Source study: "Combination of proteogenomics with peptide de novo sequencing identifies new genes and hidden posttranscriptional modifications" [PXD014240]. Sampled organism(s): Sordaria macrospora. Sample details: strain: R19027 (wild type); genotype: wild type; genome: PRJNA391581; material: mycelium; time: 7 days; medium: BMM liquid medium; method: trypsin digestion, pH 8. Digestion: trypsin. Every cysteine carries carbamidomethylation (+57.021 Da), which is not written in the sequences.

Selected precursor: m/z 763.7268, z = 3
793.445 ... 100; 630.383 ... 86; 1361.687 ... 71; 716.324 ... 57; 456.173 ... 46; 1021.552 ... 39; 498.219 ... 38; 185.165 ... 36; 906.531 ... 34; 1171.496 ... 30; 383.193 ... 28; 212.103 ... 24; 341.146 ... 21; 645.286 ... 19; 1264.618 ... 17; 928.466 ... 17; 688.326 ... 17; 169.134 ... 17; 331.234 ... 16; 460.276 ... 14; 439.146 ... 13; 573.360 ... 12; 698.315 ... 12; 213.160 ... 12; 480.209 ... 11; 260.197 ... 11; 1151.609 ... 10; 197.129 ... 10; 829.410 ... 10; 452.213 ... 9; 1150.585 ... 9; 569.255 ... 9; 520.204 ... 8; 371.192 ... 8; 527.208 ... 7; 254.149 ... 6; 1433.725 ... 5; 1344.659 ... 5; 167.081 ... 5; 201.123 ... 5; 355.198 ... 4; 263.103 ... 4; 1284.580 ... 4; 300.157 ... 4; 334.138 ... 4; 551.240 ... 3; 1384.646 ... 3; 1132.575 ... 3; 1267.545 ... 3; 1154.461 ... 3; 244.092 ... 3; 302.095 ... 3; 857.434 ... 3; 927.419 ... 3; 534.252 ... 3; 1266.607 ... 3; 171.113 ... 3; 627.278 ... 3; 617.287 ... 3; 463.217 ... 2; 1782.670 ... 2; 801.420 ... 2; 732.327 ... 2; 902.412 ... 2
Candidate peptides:
- LVPVGEDFAPNEDLYGLEALK, 99%
Chemical formula: C105H161N23O34 | Precursor mass error: +0.4 ppm | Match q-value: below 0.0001 | Protein's organism: Sordaria macrospora | Observed mass: 2288.159 Da | Order not shown by the fragments: L1-V2, P3-F8, P10-N11, L20-K21
Assignments: {"169.134": "internal VP-CO", "171.113": "internal GL", "185.165": "a(2)", "197.129": "internal VP", "212.103": "internal PN", "213.160": "b(2)", "244.092": "internal NE", "254.149": "internal PVG", "260.197": "y(2)", "263.103": "internal DF", "300.157": "internal GLE", "331.234": "y(3)", "334.138": "internal DFA", "341.146": "internal PNE", "371.192": "internal GLEA", "383.193": "internal PVGE", "456.173": "internal PNED", "460.276": "y(4)", "463.217": "internal YGLE", "498.219": "internal PVGED", "569.255": "internal PNEDL", "573.360": "y(5)", "630.383": "y(6)", "645.286": "internal PVGEDF", "793.445": "y(7)", "857.434": "b(8)", "906.531": "y(8)", "928.466": "b(9)", "1021.552": "y(9)", "1132.575": "y(10)-H2O", "1150.585": "y(10)", "1344.659": "y(12)-NH3", "1361.687": "y(12)"}